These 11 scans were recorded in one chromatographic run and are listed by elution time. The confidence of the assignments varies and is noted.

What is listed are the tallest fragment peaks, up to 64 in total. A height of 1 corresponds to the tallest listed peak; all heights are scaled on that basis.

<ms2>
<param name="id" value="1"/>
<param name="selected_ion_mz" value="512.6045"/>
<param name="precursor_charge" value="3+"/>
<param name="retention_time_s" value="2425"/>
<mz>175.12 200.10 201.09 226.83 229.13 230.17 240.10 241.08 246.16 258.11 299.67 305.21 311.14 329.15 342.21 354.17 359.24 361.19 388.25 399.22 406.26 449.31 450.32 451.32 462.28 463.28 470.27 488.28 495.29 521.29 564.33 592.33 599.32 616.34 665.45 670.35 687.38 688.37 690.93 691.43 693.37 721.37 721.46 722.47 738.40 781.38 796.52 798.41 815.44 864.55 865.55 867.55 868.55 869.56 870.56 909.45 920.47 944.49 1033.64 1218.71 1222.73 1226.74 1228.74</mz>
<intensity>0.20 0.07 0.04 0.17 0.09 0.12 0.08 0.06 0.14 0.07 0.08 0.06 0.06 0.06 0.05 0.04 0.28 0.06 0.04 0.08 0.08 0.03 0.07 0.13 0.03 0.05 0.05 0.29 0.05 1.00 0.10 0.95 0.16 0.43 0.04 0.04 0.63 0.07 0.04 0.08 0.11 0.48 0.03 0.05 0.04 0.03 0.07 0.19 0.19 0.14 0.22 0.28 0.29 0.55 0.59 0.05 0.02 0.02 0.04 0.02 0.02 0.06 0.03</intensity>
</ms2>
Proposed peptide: [TMTpro]-TDAEQAQELAR (0.99)
Modified residues: a TMTpro tag on the N-terminus
Mass error: +0.3 ppm
Identified fragments: {"y1": 175.12, "int. QA": 200.10, "int. AE": 201.09, "y2-NH3": 229.13, "int. EQ-H2O": 240.10, "y2": 246.16, "int. EQ": 258.11, "y5-H2O^2": 299.67, "intact tag": 305.21, "int. AEQ-H2O": 311.14, "int. AEQ": 329.15, "y3-NH3": 342.21, "y3": 359.24, "y7-H2O^2": 399.22, "b1": 406.26, "y4-H2O": 470.27, "y4": 488.28, "b2": 521.29, "a3": 564.33, "b3": 592.33, "y5-NH3": 599.32, "y5": 616.34, "y6-NH3": 670.35, "y6": 687.38, "a4": 693.37, "b4": 721.37, "y7-NH3": 798.41, "y7": 815.44, "b6": 920.47, "y8": 944.49}

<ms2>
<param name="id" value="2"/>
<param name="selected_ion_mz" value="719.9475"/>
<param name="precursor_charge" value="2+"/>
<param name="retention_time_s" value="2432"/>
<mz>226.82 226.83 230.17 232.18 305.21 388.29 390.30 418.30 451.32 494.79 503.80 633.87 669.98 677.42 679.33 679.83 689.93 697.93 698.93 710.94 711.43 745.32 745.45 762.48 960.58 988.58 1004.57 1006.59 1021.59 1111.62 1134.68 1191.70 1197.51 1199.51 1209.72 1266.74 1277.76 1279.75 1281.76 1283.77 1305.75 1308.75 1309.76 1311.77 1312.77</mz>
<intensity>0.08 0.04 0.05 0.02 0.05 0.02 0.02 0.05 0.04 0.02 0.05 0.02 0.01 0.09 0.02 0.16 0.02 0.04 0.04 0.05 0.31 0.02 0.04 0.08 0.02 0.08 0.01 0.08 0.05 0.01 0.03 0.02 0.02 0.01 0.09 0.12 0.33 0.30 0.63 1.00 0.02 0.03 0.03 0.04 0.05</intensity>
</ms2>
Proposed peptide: [TMTpro]-LSTRPEK[TMTpro] (0.70)
Identified fragments: {"intact tag": 305.21, "a1": 390.30, "b1": 418.30, "y1": 451.32, "b6^2": 494.79, "y3": 677.42, "prec-H2O^2": 710.94, "prec-NH3^2": 711.43, "b4-NH3": 745.45, "b4": 762.48, "a6": 960.58, "b6": 988.58, "y6-NH3": 1004.57, "y6": 1021.59}

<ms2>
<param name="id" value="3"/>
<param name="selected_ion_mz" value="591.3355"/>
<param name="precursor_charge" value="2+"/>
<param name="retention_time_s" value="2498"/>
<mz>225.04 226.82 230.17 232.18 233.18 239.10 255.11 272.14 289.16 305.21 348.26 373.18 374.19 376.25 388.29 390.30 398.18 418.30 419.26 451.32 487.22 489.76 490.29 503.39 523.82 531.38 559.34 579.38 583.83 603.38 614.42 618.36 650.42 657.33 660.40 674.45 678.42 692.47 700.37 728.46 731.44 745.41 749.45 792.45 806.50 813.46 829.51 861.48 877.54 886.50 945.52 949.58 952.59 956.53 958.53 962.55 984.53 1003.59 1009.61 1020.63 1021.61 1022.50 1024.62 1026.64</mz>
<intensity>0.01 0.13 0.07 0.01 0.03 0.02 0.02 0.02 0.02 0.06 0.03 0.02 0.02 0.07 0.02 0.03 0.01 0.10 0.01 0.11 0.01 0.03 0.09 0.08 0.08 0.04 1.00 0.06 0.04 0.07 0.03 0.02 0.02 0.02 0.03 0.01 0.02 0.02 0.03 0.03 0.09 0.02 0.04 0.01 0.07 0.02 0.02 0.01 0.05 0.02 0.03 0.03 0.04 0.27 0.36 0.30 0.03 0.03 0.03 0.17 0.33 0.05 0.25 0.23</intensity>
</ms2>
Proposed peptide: [TMTpro]-LIM[Oxidation]NTNR (0.90)
Modified residues: a TMTpro tag on the N-terminus and oxidation on M3
Mass error: +0.5 ppm
Identified fragments: {"y2-NH3": 272.14, "y2": 289.16, "intact tag": 305.21, "y3-NH3": 373.18, "a1": 390.30, "b1": 418.30, "y4-NH3": 487.22, "a2": 503.39, "b2": 531.38, "prec-CH4SO^2": 559.34, "b3-CH4SO": 614.42, "b3": 678.42, "y6-CH4SO": 700.37, "b4-CH4SO": 728.46, "b5-CH4SO": 829.51}

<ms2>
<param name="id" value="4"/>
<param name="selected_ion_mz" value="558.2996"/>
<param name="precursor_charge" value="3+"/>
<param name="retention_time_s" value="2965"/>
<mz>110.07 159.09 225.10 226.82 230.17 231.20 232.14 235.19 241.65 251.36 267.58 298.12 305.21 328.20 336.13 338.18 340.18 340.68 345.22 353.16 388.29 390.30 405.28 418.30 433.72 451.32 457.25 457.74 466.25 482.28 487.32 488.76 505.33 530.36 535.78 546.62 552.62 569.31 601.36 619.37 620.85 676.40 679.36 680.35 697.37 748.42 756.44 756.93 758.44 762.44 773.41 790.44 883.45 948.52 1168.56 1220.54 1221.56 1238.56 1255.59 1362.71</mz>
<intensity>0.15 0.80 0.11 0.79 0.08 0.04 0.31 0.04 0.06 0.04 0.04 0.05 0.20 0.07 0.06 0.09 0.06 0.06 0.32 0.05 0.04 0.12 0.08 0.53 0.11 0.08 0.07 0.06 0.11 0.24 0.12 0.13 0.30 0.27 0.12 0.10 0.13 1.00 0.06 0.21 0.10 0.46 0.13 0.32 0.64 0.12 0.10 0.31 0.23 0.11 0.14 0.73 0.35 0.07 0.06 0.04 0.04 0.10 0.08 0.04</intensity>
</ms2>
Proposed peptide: [TMTpro]-ISNGNWQSHIGR (0.99)
Modified residues: a TMTpro tag on the N-terminus
Mass error: +0.2 ppm
Identified fragments: {"Imm-H": 110.07, "Imm-W": 159.09, "int. SH": 225.10, "y2": 232.14, "y4^2": 241.65, "intact tag": 305.21, "y3-NH3": 328.20, "int. SHI": 338.18, "y6-H2O^2": 340.18, "y6-NH3^2": 340.68, "y3": 345.22, "int. QSH": 353.16, "a1": 390.30, "b1": 418.30, "y7-NH3^2": 433.72, "y4": 482.28, "b2-H2O": 487.32, "b2": 505.33, "prec-NH3^3": 552.62, "y5": 569.31, "b3-H2O": 601.36, "b3": 619.37, "b4": 676.40, "y6-H2O": 679.36, "y6-NH3": 680.35, "y6": 697.37, "a5": 762.44, "b5-NH3": 773.41, "b5": 790.44, "y7": 883.45, "y10": 1168.56, "y11-NH3": 1238.56, "y11": 1255.59}

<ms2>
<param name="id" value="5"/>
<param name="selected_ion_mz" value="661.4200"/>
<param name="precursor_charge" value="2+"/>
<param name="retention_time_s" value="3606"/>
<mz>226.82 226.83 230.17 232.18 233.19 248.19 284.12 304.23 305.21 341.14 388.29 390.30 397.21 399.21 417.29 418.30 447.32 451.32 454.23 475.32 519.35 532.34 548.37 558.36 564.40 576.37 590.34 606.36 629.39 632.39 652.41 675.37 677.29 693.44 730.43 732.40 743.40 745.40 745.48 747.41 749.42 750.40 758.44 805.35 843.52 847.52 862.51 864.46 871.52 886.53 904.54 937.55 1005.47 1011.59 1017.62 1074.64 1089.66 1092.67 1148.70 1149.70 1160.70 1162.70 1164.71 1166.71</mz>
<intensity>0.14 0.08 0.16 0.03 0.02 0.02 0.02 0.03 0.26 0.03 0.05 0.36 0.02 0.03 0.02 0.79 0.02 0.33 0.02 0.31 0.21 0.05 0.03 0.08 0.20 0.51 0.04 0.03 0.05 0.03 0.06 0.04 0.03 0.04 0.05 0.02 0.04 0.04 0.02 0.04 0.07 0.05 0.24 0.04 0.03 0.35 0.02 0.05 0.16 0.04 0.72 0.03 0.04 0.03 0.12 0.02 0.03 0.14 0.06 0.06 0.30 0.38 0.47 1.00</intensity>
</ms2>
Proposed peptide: [TMTpro]-LGPGELK[TMTpro] (0.98)
Modified residues: a TMTpro tag on the N-terminus and a TMTpro tag on K7
Mass error: -0.6 ppm
Identified fragments: {"int. PGE": 284.12, "intact tag": 305.21, "int. GPGE": 341.14, "a1": 390.30, "int. PGEL": 397.21, "b1": 418.30, "a2": 447.32, "y1": 451.32, "b2": 475.32, "y2": 564.40, "b4": 629.39, "prec-H2O^2": 652.41, "y3": 693.44, "b5": 758.44, "y5": 847.52, "b6": 871.52, "y6-H2O": 886.53, "y6": 904.54}
Probably mixed in: [TMTpro]-GIMGSNISIQYDSHR [z=3] - y3 399.21, b3 606.36, y6 805.35, b6 864.46, y8 1005.47

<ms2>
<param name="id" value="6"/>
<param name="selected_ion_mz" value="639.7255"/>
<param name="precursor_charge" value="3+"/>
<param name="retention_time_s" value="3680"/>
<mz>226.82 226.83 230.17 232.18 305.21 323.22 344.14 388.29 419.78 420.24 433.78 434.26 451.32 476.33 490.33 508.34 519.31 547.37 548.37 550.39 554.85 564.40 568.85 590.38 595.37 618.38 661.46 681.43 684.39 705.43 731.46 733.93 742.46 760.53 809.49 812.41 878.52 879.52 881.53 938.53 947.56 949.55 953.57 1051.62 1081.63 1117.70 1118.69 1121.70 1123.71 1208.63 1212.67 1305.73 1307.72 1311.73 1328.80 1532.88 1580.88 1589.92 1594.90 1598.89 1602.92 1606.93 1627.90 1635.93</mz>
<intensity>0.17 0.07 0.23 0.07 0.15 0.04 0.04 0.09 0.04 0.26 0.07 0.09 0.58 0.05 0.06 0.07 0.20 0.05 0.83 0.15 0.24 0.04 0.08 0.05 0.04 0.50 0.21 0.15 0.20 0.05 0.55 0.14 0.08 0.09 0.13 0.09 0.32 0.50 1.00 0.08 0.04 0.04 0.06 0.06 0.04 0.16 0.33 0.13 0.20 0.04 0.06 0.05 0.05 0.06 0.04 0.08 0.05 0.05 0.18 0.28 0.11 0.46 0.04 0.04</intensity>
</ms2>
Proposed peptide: [TMTpro]-EK[TMTpro]LEQMVK[TMTpro] (0.99)
Modified residues: a TMTpro tag on the N-terminus, a TMTpro tag on K2 and a TMTpro tag on K8
Mass error: -2.1 ppm
Identified fragments: {"intact tag": 305.21, "b2^2": 433.78, "b1": 434.26, "y1": 451.32, "b3^2": 490.33, "y2": 550.39, "b4^2": 554.85, "y3": 681.43, "b6^2": 684.39, "b7^2": 733.93, "y7^2": 742.46, "y4": 809.49, "y5": 938.53, "y6": 1051.62}

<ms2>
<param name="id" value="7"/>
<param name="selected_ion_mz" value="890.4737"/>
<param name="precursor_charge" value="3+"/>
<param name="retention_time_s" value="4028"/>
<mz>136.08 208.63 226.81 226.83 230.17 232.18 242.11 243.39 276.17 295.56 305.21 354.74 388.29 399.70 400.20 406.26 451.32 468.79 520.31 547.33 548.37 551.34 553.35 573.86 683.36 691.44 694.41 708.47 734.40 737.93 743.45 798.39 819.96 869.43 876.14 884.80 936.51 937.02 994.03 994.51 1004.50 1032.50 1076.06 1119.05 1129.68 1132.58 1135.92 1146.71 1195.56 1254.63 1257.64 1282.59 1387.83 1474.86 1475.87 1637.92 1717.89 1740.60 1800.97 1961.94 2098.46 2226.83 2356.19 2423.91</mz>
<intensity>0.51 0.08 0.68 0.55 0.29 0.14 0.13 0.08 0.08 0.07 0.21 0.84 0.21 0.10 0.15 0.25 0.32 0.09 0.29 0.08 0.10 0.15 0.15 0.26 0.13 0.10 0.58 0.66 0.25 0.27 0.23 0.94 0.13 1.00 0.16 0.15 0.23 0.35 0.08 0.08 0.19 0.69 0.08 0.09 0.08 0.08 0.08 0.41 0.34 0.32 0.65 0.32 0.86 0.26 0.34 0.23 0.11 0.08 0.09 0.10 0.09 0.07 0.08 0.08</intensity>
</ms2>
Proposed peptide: [TMTpro]-TNYDAYYSPGSPLLDTRK[TMTpro] (0.99)
Modified residues: a TMTpro tag on the N-terminus and a TMTpro tag on K18
Mass error: -0.0 ppm
Identified fragments: {"Imm-Y": 136.08, "int. SPG": 242.11, "intact tag": 305.21, "y3^2": 354.74, "b1": 406.26, "y1": 451.32, "y5^2": 468.79, "b2": 520.31, "y7^2": 573.86, "b3": 683.36, "y3-NH3": 691.44, "y10^2": 694.41, "y3": 708.47, "y11^2": 737.93, "b4": 798.39, "b5": 869.43, "prec-NH3^3": 884.80, "y14^2": 936.51, "y14^2+i": 937.02, "y15^2": 994.03, "a6": 1004.50, "b6": 1032.50, "y7-NH3": 1129.68, "y17^2": 1132.58, "y7": 1146.71, "b7": 1195.56, "b8": 1282.59, "y10": 1387.83, "y11": 1474.86, "y11+i": 1475.87, "y12": 1637.92, "y13": 1800.97, "b15": 1961.94}

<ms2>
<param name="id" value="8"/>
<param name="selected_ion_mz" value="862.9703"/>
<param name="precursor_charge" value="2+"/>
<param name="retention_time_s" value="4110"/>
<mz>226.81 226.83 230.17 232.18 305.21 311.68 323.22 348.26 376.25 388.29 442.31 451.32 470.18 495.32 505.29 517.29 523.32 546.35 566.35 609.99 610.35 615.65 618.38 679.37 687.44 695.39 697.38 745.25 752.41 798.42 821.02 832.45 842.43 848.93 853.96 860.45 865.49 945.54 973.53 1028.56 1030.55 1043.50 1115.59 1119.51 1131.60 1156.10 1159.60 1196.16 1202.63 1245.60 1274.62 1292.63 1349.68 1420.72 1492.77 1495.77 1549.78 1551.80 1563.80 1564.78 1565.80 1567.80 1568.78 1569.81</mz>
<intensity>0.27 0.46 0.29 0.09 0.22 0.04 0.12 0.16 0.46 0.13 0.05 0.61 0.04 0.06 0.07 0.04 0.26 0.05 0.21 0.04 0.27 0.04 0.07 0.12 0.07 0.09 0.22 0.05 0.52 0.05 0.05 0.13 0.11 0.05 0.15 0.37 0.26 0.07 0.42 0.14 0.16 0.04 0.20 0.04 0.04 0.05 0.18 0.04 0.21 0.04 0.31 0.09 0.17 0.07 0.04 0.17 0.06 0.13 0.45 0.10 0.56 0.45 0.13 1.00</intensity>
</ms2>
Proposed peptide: [TMTpro]-AFSSYLGEDK[TMTpro] (0.99)
Modified residues: a TMTpro tag on the N-terminus and a TMTpro tag on K10
Mass error: -1.0 ppm
Identified fragments: {"intact tag": 305.21, "a1": 348.26, "b1": 376.25, "y1": 451.32, "a2": 495.32, "b2": 523.32, "y2": 566.35, "b3": 610.35, "b4-H2O": 679.37, "y3": 695.39, "b4": 697.38, "y4": 752.41, "a5": 832.45, "b5-H2O": 842.43, "prec-H2O^2": 853.96, "b5": 860.45, "y5": 865.49, "a6": 945.54, "b6": 973.53, "y6": 1028.56, "b7": 1030.55, "y7": 1115.59, "a8": 1131.60, "b8": 1159.60, "y8": 1202.63, "b9": 1274.62, "y9": 1349.68}

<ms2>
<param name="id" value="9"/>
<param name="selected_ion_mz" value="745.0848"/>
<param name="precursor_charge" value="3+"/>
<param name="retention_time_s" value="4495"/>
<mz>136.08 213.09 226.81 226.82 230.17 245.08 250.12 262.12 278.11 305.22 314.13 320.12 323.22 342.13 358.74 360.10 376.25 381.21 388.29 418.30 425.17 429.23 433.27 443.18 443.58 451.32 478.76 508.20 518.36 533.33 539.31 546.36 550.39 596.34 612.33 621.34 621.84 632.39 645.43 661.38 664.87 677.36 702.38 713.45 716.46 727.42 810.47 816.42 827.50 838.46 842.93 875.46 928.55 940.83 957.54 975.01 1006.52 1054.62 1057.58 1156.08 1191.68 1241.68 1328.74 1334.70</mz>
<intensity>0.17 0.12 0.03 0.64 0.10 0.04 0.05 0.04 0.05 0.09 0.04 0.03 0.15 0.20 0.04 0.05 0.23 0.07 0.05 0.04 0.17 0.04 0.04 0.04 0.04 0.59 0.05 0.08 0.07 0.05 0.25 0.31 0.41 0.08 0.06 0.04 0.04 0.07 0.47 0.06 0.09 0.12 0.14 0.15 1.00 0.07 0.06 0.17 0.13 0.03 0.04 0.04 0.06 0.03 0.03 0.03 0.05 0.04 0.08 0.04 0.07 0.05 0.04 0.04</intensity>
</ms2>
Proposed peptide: [TMTpro]-AGLVAPDETTFNYVK[TMTpro] (0.99)
Modified residues: a TMTpro tag on the N-terminus and a TMTpro tag on K15
Mass error: +1.7 ppm
Identified fragments: {"Imm-Y": 136.08, "int. PD": 213.09, "int. DE": 245.08, "int. NY-CO": 250.12, "int. FN": 262.12, "int. NY": 278.11, "intact tag": 305.22, "int. PDE": 342.13, "b1": 376.25, "b2": 433.27, "int. PDET": 443.18, "y1": 451.32, "a3": 518.36, "b3": 546.36, "y2": 550.39, "b4": 645.43, "y3": 713.45, "b5": 716.46, "y4-NH3": 810.47, "y4": 827.50, "b7": 928.55, "y5-NH3": 957.54, "b8": 1057.58, "b10-H2O": 1241.68}

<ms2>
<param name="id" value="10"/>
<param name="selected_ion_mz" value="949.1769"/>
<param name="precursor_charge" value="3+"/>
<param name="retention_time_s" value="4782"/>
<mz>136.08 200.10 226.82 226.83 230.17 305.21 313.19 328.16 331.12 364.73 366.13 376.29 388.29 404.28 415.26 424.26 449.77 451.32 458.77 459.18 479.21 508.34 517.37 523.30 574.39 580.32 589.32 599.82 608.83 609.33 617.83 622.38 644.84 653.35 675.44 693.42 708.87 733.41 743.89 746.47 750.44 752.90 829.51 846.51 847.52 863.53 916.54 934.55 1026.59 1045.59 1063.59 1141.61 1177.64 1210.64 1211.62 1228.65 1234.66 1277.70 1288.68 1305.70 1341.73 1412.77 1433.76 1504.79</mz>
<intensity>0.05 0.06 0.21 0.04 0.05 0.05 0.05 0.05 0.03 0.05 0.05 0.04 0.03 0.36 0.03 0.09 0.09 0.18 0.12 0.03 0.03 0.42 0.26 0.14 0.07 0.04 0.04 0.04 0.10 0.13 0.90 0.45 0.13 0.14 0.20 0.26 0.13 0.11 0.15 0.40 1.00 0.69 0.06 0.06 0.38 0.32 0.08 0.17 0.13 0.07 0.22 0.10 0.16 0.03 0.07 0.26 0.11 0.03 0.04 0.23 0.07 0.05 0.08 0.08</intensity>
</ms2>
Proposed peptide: [TMTpro]-VIGTATSENGAQAISDYLGANGK[TMTpro] (0.99)
Modified residues: a TMTpro tag on the N-terminus and a TMTpro tag on K23
Mass error: -0.9 ppm
Identified fragments: {"Imm-Y": 136.08, "int. AQ": 200.10, "intact tag": 305.21, "int. QAI": 313.19, "int. GAQA": 328.16, "int. SEN": 331.12, "int. SDY": 366.13, "a1": 376.29, "b1": 404.28, "y1": 451.32, "int. ISDY": 479.21, "y2": 508.34, "b2": 517.37, "b3": 574.39, "y3": 622.38, "b4": 675.44, "y4": 693.42, "y5-NH3": 733.41, "b5": 746.47, "y5": 750.44, "b6-H2O": 829.51, "y6-NH3": 846.51, "b6": 847.52, "y6": 863.53, "b7-H2O": 916.54, "b7": 934.55, "y7": 1026.59, "b8-H2O": 1045.59, "b8": 1063.59, "y8": 1141.61, "b9": 1177.64, "y9-H2O": 1210.64, "y9-NH3": 1211.62, "y9": 1228.65, "b10": 1234.66, "a11": 1277.70, "b11-NH3": 1288.68, "b11": 1305.70, "y10": 1341.73, "y11": 1412.77, "b12": 1433.76, "b13": 1504.79}

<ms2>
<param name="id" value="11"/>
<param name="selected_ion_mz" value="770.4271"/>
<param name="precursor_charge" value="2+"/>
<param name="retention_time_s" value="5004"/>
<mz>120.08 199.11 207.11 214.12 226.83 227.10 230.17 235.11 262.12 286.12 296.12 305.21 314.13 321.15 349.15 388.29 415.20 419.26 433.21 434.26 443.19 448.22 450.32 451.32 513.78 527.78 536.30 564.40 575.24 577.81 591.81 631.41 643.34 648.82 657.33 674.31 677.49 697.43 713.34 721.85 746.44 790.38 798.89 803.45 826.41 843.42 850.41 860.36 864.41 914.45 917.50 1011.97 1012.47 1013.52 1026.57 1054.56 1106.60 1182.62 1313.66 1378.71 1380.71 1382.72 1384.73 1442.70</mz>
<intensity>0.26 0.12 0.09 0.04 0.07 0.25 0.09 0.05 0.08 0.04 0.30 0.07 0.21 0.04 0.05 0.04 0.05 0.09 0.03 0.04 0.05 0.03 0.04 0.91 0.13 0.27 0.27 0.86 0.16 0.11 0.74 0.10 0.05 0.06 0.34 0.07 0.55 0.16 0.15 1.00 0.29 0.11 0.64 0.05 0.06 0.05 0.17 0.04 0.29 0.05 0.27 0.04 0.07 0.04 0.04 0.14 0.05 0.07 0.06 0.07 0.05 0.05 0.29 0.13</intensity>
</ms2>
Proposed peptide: [TMTpro]-EFFDAVPALAR (0.90)
Modified residues: a TMTpro tag on the N-terminus
Mass error: -1.4 ppm
Identified fragments: {"Imm-F": 120.08, "intact tag": 305.21, "b1": 434.26, "y7": 697.43, "b4": 843.42, "b5": 914.45, "b6": 1013.52, "y10": 1106.60}

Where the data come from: Proteins were cut into peptides with trypsin. Instrument = Orbitrap Fusion Lumos.